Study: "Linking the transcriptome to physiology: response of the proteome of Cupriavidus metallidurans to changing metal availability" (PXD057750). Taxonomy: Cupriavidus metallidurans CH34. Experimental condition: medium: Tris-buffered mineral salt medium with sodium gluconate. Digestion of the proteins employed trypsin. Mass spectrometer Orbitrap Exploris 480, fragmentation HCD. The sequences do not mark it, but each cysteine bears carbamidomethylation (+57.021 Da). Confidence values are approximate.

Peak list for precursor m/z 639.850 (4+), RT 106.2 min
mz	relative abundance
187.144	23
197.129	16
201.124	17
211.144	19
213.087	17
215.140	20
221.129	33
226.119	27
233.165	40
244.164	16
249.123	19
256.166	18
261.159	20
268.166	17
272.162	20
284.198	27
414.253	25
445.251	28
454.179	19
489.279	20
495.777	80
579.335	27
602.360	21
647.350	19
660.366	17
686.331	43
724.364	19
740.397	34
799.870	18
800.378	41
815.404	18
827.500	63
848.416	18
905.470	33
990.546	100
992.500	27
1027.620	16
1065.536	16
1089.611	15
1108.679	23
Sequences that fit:
1) AAIAEDVGAGDLTGLLVPADKPVHAR	uncertain, 60%
Measured neutral mass: 2555.371 Da
Peak labels: y9 990.546; y9^2 495.777; y5 579.335; internal-GLL 284.198; internal-LTG 272.162; b3 256.166; internal-VPA 268.166; y10 1089.611